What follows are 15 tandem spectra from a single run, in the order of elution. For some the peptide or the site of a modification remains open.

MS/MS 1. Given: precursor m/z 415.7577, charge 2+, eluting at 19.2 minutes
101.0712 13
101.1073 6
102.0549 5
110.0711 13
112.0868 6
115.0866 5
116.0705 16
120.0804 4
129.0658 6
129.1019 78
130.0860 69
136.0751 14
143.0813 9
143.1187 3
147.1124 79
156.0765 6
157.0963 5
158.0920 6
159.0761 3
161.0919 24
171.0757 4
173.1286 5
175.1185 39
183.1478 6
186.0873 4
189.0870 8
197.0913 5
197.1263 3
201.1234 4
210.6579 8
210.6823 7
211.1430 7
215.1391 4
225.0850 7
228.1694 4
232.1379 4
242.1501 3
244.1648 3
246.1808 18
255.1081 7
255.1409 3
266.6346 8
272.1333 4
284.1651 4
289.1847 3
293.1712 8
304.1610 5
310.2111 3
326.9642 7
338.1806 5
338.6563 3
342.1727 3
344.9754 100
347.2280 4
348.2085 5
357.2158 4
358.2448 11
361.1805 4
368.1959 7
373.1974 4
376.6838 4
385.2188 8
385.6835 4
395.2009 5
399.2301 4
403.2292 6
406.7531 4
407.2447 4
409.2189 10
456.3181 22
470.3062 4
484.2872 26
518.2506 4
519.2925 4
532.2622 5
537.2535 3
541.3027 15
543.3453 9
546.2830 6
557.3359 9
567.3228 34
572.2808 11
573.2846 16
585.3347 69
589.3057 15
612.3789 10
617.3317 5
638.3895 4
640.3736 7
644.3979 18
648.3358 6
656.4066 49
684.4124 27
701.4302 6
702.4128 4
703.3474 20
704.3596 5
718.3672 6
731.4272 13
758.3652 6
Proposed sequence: DRLVTVK 90%
Modified residues: none | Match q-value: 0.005 | Residues the ladder does not order: none
Annotated peaks: 147.1124 -> y1, 246.1808 -> y2, 347.2280 -> y3, 358.2448 -> y6^2, 272.1333 -> b2, 385.2188 -> b3, 484.2872 -> b4, 585.3347 -> b5, 293.1712 -> b5^2, 129.1019 -> y1-H2O, 130.0860 -> y1-NH3, 228.1694 -> y2-H2O, 215.1391 -> y4-NH3^2, 255.1081 -> b2-NH3, 368.1959 -> b3-NH3, 567.3228 -> b5-H2O, 284.1651 -> b5-H2O^2, 557.3359 -> a5, 406.7531 -> p-H2O^2, 407.2447 -> p-NH3^2, 470.3062 -> int. RLVT, 101.1073 -> imm(K), 112.0868 -> imm(R-NH3)
Probably mixed in: TSTSPIVK [z=2] - 189.0870 -> b2, 456.3181 -> y4, 543.3453 -> y5, 644.3979 -> y6, 731.4272 -> y7

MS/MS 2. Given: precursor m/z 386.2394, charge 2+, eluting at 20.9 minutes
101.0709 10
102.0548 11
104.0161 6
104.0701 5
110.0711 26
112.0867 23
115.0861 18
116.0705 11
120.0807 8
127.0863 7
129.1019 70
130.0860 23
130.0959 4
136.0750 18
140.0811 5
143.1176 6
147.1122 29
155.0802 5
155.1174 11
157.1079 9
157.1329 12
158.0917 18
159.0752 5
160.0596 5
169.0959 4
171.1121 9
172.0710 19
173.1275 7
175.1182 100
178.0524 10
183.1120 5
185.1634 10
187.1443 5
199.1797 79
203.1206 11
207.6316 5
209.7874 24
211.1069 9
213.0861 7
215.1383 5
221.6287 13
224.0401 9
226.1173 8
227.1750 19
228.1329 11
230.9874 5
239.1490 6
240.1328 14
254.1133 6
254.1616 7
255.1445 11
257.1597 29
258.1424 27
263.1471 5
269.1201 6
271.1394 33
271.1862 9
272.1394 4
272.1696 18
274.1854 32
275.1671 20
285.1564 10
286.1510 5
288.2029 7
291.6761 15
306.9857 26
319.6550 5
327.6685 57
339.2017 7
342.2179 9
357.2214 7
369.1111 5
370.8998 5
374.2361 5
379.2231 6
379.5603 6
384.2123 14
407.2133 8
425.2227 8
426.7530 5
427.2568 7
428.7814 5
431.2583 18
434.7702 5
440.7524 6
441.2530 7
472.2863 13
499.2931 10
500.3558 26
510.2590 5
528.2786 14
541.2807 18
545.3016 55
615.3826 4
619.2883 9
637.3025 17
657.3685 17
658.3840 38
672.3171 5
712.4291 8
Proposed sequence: LLNGVQK 98%
Modified residues: none | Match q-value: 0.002 | Residues the ladder does not order: none
Annotated peaks: 147.1122 -> y1, 275.1671 -> y2, 374.2361 -> y3, 431.2583 -> y4, 545.3016 -> y5, 658.3840 -> y6, 227.1750 -> b2, 129.1019 -> y1-H2O, 130.0860 -> y1-NH3, 257.1597 -> y2-H2O, 258.1424 -> y2-NH3, 528.2786 -> y5-NH3, 199.1797 -> a2, 271.1394 -> int. NGV, 285.1564 -> int. LNG, 101.0709 -> imm(Q)

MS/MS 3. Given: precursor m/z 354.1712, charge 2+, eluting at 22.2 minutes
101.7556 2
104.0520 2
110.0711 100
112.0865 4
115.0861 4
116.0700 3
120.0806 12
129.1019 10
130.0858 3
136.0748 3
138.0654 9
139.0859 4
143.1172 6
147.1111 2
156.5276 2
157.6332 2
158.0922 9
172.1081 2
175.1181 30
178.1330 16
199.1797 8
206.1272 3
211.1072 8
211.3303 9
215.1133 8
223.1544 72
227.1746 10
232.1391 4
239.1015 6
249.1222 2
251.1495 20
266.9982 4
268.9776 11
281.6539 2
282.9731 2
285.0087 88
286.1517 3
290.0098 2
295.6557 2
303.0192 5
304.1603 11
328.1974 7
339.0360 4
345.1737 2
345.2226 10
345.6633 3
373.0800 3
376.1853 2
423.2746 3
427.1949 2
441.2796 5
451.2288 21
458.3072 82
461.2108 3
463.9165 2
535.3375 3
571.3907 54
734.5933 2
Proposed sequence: not identified

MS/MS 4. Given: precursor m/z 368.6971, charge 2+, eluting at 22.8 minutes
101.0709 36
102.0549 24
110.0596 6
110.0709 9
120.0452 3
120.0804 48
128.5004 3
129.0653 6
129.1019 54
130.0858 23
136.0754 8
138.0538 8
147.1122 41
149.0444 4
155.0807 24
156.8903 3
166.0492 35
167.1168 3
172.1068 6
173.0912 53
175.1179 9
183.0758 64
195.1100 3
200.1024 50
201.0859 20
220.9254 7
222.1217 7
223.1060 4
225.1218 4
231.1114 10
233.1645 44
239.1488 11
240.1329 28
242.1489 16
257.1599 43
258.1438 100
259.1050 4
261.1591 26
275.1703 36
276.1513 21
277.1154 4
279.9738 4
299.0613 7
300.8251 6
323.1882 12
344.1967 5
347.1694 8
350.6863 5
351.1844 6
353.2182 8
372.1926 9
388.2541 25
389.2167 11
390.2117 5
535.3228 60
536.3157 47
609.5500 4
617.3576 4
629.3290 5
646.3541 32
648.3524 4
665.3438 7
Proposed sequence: no peptide assigned

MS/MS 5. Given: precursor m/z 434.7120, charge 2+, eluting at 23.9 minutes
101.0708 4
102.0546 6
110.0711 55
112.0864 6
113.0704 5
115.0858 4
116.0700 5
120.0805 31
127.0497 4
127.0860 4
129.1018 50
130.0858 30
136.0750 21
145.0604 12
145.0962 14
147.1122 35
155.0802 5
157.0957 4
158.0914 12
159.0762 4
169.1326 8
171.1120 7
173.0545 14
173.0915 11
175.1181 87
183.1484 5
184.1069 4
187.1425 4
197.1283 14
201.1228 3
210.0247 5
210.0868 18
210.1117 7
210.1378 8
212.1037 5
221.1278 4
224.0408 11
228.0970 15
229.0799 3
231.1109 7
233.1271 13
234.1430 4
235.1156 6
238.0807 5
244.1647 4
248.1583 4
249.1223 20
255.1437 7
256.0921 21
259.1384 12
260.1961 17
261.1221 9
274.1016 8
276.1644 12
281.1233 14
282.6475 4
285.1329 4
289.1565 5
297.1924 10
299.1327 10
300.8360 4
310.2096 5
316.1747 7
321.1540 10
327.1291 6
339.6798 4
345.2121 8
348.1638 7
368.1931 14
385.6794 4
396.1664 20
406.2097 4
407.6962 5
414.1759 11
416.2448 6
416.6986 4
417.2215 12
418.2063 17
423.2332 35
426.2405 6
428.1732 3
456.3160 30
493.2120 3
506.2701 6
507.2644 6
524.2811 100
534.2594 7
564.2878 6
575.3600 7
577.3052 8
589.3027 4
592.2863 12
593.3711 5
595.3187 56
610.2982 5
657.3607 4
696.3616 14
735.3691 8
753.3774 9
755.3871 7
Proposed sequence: DGTRYEK 35%
Annotated peaks: 147.1122 -> y1, 595.3187 -> y4, 696.3616 -> y5, 753.3774 -> y6, 173.0545 -> b2, 274.1016 -> b3, 129.1018 -> y1-H2O, 130.0858 -> y1-NH3, 577.3052 -> y4-H2O, 289.1565 -> y4-H2O^2, 339.6798 -> y5-H2O^2, 735.3691 -> y6-H2O, 368.1931 -> y6-H2O^2, 256.0921 -> b3-H2O, 145.0604 -> a2, 102.0546 -> imm(E), 112.0864 -> imm(R-NH3), 136.0750 -> imm(Y)

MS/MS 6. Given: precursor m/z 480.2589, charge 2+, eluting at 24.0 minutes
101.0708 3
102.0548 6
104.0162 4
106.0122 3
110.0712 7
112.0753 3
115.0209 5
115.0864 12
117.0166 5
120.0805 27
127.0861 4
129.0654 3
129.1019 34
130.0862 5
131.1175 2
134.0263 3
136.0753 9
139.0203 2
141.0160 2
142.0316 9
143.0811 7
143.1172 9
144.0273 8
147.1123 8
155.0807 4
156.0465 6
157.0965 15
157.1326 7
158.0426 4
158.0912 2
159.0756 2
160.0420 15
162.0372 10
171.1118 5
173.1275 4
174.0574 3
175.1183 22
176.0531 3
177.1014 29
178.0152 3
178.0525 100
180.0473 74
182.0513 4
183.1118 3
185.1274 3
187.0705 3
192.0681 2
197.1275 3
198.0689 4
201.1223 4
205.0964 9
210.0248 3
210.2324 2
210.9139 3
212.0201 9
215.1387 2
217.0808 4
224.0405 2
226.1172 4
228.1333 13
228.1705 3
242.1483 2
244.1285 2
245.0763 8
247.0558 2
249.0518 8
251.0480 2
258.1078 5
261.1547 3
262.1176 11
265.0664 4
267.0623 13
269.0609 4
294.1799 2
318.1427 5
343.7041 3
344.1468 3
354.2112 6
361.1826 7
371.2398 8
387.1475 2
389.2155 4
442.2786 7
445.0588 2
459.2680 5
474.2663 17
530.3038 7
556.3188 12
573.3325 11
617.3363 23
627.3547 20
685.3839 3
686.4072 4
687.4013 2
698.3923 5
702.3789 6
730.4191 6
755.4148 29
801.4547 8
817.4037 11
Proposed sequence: GFGAANAPVR 90%
Modified residues: none | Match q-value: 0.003 | Residues the ladder does not order: G1-F2, P8-V9
Annotated peaks: 175.1183 -> y1, 371.2398 -> y3, 442.2786 -> y4, 556.3188 -> y5, 627.3547 -> y6, 698.3923 -> y7, 755.4148 -> y8, 205.0964 -> b2, 262.1176 -> b3, 158.0912 -> y1-NH3, 354.2112 -> y3-NH3, 177.1014 -> a2, 120.0805 -> imm(F)
Probably mixed in: GVALSAGVQR [z=2] - 157.0965 -> b2, 228.1333 -> b3, 459.2680 -> y4, 530.3038 -> y5, 617.3363 -> y6, 730.4191 -> y7, 801.4547 -> y8

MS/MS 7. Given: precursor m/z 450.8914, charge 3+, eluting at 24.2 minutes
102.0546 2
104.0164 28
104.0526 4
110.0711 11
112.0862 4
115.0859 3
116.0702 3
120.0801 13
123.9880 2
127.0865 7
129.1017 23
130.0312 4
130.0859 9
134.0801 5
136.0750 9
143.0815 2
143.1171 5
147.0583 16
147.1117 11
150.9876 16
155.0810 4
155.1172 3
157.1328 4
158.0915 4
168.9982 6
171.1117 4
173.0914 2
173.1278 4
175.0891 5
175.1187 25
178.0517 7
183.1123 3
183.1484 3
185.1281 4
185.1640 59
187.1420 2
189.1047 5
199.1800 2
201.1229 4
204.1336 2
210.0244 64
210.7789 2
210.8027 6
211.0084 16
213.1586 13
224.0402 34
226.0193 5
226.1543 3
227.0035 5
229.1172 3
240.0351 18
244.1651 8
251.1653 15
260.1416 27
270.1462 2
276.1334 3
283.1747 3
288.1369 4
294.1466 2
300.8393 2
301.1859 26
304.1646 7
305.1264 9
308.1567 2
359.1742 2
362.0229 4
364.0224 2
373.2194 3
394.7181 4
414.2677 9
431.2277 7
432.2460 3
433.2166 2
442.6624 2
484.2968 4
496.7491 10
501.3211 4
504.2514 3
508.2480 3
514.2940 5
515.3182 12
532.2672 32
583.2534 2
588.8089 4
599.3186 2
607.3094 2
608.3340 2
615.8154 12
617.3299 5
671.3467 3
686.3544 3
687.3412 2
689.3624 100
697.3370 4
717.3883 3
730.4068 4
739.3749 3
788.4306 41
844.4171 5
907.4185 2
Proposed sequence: C[+71.0371]IAMGTSDGLRR 85%
Annotated peaks: 175.1187 -> y1, 501.3211 -> y4, 251.1653 -> y4^2, 431.2277 -> y8^2, 496.7491 -> y9^2, 532.2672 -> y10^2, 588.8089 -> y11^2, 288.1369 -> b2, 359.1742 -> b3, 158.0915 -> y1-NH3, 484.2968 -> y4-NH3, 599.3186 -> y5-NH3, 686.3544 -> y6-NH3, 844.4171 -> y8-NH3, 147.0583 -> a1, 260.1416 -> a2, 104.0526 -> imm(M), 112.0862 -> imm(R-NH3)

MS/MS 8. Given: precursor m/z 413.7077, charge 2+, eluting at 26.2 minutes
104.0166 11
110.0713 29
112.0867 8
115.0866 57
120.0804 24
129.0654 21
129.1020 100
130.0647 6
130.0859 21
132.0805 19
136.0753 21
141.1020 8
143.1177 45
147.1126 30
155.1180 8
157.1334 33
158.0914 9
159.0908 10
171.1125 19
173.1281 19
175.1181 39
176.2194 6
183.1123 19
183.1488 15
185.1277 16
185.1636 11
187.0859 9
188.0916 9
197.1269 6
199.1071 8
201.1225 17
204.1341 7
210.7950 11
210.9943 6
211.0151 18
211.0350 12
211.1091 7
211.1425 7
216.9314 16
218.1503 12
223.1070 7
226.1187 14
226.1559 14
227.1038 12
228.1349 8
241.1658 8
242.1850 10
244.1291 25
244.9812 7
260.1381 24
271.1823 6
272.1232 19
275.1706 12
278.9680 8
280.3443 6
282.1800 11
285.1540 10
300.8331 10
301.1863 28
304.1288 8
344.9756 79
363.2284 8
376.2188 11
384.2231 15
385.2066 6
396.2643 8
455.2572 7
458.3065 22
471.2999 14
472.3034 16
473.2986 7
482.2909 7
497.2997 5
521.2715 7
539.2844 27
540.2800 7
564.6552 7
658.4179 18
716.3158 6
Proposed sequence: unidentified

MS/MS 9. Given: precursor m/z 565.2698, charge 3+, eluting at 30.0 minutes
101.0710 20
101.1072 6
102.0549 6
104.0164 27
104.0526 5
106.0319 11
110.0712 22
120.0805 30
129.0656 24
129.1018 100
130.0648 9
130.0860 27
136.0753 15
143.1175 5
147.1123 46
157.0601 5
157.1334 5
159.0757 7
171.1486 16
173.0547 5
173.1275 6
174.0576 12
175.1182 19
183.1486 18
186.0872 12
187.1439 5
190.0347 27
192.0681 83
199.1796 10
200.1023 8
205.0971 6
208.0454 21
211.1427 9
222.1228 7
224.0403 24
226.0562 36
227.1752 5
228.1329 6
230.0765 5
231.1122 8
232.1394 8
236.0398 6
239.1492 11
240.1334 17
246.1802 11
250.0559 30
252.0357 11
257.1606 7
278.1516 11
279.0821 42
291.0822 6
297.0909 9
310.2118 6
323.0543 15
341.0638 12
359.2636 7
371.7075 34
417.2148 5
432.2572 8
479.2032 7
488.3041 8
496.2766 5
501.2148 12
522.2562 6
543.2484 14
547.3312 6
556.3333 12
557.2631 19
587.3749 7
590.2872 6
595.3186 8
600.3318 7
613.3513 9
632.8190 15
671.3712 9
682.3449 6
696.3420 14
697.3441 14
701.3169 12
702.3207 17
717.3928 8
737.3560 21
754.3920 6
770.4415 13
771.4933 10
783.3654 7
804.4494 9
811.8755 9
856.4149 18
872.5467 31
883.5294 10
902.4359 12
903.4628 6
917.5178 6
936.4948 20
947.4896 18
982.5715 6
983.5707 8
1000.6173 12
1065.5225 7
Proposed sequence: no peptide assigned

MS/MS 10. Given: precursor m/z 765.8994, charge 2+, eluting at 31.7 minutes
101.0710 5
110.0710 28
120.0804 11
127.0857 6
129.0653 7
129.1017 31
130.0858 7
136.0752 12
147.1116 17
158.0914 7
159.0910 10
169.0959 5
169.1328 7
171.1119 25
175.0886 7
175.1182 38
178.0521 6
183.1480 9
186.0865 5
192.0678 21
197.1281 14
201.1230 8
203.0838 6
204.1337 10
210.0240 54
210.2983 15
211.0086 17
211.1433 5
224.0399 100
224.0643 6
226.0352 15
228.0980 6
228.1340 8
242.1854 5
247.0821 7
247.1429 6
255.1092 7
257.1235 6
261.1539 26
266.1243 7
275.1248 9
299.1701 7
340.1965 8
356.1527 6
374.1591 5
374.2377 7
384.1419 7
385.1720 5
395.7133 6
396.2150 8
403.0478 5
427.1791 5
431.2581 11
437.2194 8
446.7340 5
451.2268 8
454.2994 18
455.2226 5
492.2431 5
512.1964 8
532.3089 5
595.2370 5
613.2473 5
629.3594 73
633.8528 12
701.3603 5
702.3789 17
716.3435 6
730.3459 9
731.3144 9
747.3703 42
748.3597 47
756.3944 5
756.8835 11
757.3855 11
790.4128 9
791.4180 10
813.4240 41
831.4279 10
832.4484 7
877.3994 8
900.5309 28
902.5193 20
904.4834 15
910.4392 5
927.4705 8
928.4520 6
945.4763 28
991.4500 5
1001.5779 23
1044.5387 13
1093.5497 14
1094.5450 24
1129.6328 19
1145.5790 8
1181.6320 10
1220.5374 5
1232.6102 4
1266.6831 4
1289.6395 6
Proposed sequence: no peptide assigned

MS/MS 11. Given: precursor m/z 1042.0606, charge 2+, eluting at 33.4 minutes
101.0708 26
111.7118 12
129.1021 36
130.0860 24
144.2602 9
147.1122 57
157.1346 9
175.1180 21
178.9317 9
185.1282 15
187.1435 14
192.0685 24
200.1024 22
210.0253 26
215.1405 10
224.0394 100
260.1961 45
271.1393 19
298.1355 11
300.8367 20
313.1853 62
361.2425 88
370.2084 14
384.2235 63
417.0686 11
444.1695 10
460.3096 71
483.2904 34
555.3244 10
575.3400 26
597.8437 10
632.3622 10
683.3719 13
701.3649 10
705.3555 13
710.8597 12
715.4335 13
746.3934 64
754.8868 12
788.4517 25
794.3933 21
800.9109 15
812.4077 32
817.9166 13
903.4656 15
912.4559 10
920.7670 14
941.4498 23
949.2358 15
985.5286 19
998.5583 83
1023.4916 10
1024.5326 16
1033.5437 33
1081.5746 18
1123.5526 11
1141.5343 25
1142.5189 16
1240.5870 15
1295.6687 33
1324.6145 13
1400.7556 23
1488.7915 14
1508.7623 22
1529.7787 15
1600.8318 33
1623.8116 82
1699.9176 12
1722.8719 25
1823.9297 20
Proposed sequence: LAQAVAEGANRVDNVDVTIK 99%
Modified residues: none | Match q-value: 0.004 | Residues the ladder does not order: G8-R11
Annotated peaks: 147.1122 -> y1, 260.1961 -> y2, 361.2425 -> y3, 460.3096 -> y4, 575.3400 -> y5, 788.4517 -> y7, 903.4656 -> y8, 1400.7556 -> y13, 1529.7787 -> y14, 1600.8318 -> y15, 800.9109 -> y15^2, 1699.9176 -> y16, 985.5286 -> y19^2, 185.1282 -> b2, 313.1853 -> b3, 384.2235 -> b4, 483.2904 -> b5, 683.3719 -> b7, 1081.5746 -> b11, 1295.6687 -> b13, 705.3555 -> b14^2, 1508.7623 -> b15, 754.8868 -> b15^2, 1623.8116 -> b16, 812.4077 -> b16^2, 1722.8719 -> b17, 1823.9297 -> b18, 912.4559 -> b18^2, 129.1021 -> y1-H2O, 130.0860 -> y1-NH3, 794.3933 -> b9-NH3, 746.3934 -> b15-NH3^2, 157.1346 -> a2, 1033.5437 -> p-NH3^2, 187.1435 -> int. TI-CO, 200.1024 -> int. AQ, 215.1405 -> int. TI, 271.1393 -> int. AQA, 370.2084 -> int. AQAV, 444.1695 -> int. DNVD, 101.0708 -> imm(Q)

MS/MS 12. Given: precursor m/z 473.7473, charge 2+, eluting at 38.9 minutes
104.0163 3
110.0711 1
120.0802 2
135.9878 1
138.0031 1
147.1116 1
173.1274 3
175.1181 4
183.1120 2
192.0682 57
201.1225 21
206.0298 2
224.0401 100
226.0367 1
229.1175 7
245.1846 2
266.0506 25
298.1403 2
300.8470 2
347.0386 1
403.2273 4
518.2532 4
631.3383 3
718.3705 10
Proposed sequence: DLSIDLDR 95%
Modified residues: none | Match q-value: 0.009 | Residues the ladder does not order: D1-L2, L6-D7
Annotated peaks: 175.1181 -> y1, 403.2273 -> y3, 518.2532 -> y4, 631.3383 -> y5, 718.3705 -> y6, 229.1175 -> b2, 298.1403 -> b3-H2O, 201.1225 -> a2

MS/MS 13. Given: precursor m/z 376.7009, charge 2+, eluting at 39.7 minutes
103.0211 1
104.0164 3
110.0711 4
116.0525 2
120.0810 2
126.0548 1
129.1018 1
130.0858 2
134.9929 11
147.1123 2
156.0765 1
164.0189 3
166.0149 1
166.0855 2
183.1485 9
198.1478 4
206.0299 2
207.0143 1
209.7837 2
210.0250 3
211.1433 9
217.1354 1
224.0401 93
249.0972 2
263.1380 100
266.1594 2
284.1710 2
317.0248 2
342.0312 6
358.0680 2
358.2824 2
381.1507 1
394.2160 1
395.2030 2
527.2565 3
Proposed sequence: no peptide assigned

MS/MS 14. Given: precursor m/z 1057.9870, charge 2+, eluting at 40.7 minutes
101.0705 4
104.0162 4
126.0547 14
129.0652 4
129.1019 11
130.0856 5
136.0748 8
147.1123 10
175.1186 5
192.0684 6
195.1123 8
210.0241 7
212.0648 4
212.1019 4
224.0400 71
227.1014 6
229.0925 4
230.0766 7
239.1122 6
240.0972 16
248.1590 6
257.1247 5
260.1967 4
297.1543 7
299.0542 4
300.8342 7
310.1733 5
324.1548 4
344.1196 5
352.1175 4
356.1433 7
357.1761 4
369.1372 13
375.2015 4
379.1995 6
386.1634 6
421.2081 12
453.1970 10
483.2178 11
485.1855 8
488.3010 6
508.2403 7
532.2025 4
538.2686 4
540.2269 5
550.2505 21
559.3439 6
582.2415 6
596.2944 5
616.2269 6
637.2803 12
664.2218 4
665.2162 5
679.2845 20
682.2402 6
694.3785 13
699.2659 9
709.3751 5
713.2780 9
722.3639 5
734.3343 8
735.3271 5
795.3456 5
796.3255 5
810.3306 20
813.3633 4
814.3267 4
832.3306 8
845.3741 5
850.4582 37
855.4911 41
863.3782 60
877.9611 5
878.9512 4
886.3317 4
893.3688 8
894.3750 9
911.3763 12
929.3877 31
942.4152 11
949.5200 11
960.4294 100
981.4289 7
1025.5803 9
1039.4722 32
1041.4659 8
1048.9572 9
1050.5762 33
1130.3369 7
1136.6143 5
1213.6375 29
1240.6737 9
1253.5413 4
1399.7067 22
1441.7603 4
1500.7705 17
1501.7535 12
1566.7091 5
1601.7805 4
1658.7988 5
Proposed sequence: no reliable match

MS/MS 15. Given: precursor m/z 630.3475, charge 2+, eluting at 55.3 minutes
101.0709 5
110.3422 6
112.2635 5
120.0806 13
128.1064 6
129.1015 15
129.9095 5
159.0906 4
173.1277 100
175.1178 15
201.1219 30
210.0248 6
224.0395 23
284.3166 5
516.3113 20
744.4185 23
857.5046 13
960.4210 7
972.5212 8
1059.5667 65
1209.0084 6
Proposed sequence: TVSDLLDVLER 95%
Modified residues: none | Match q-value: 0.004 | Residues the ladder does not order: T1-V2, L6-D7, V8-E10
Annotated peaks: 175.1178 -> y1, 516.3113 -> y4, 744.4185 -> y6, 857.5046 -> y7, 972.5212 -> y8, 1059.5667 -> y9, 201.1219 -> b2, 173.1277 -> a2

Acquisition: The proteins were cleaved with trypsin. Acquisition instrument: Q Exactive HF.